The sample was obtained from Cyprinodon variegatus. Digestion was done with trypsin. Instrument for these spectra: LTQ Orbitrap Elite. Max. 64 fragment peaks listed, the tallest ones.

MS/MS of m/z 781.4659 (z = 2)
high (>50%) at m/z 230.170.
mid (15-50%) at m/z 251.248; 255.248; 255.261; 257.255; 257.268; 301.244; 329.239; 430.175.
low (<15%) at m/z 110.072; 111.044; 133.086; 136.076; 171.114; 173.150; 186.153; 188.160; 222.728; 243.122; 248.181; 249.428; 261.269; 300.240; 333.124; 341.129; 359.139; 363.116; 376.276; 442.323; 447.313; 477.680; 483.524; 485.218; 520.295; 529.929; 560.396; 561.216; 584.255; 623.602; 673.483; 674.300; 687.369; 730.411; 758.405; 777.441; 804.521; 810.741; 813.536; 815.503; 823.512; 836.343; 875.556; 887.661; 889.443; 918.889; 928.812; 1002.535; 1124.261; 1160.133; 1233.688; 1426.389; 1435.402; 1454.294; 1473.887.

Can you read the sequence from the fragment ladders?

Precursor at m/z 781.4659 and 2+, hence neutral mass 1560.917 Da.

y fragments, read from the C-terminus, starting with one water and one proton (19.018):
y1 376.276: +357.258 = K(+229.16)
y2 447.313: +71.037 = A
y3 560.396: +113.083 = L/I
y4 673.483: +113.087 = L/I
y5 804.521: +131.038 = M
y6 875.556: +71.035 = A
y? 1233.688: +358.132 = unidentified residues
Difference between MH+ and the last y ion: 328.24 = V with the terminal +229.16

Start at 1.007 (a proton) and follow the b series from the N-terminus:
b1 329.239: +328.232 = V with the terminal +229.16
b? 687.369: +358.130 = unidentified residues
b? 758.405: +71.036 = A
b? 889.443: +131.038 = M
b? 1002.535: +113.092 = L/I
MH+ less water exceeds the last b ion by 541.38, corresponding to unidentified residues

Putting the steps together: (tmt)-V<gap 358.130>AMLLAK(tmt). This is not a full sequence. L stands for leucine or isoleucine, which have the same mass.

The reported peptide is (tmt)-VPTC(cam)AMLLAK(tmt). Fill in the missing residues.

PTC(cam) weighs 358.131, for the gap of 358.130.
The peptide's calculated mass is 1560.914 Da.

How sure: confident
Fragment ions: {"230.17": "tag ion", "301.24": "a1", "329.24": "b1", "333.12": "TC(cam)A internal", "341.13": "PTC(cam)-H2O internal", "359.14": "PTC(cam) internal", "363.12": "C(cam)AM internal", "376.28": "y1", "430.18": "PTC(cam)A internal", "447.31": "y2", "560.40": "y3", "561.22": "PTC(cam)AM internal", "673.48": "y4", "674.30": "PTC(cam)AML internal", "687.37": "b4", "730.41": "a5", "758.41": "b5", "804.52": "y5", "875.56": "y6", "889.44": "b6", "1002.54": "b7", "1233.69": "y9"}